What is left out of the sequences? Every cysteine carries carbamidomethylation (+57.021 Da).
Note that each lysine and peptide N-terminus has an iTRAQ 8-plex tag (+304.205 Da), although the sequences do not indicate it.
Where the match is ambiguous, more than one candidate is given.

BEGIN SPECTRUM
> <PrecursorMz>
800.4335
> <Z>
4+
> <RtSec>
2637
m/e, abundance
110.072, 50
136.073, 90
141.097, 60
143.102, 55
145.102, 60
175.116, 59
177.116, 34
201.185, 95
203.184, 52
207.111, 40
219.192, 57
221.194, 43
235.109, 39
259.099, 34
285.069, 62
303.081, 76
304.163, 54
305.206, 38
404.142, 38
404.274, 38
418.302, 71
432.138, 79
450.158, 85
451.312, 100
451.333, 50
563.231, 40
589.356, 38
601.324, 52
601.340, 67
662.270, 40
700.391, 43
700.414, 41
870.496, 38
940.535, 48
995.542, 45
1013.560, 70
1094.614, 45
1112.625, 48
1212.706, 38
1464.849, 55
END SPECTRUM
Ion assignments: 1013.560 is b7, 175.116 is y1, 601.324 is y5, 110.072 is imm(H), 1112.625 is b8, 1094.614 is b8-H2O, 995.542 is b7-H2O, 700.391 is y6, 870.496 is y8, 589.356 is b3, 404.274 is b1
Top hit: VGQISHSVVLGTFNVGDQGEGIVPDLTR [probable]
Molecular formula: C133[13C]7H228N39[15N]O45
Measured neutral mass: 3197.705 Da

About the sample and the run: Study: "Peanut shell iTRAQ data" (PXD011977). Species: Arachis hypogaea. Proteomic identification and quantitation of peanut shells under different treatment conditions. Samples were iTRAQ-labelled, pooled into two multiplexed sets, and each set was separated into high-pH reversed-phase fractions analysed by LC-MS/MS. Enzymatic digestion was performed using trypsin. Acquisition was done on TripleTOF 5600.